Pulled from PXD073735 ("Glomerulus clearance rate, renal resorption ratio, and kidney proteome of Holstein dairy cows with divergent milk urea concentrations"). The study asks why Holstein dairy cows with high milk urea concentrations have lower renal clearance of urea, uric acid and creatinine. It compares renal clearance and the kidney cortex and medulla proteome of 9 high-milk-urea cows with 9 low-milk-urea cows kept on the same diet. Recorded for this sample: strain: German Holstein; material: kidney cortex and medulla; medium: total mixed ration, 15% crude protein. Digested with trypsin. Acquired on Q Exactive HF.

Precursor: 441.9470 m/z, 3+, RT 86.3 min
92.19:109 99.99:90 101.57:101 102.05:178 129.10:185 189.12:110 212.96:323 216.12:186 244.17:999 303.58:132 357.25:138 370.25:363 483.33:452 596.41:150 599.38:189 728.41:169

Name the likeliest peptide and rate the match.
{"KGLALLEELLPK": "99%"}

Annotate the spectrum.
102.05 Imm-E, 129.10 y1-H2O, 244.17 y2, 357.25 y3, 370.25 b4, 483.33 b5, 596.41 b6, 599.38 y5, 728.41 y6

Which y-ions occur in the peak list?
y2, y3, y5 and y6.

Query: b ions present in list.
b4, b5 and b6.

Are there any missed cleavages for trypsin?
The count is 1, after K1.

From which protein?
Mitochondrial fission 1 protein (FIS1, Q3T0I5), residues 53 to 64.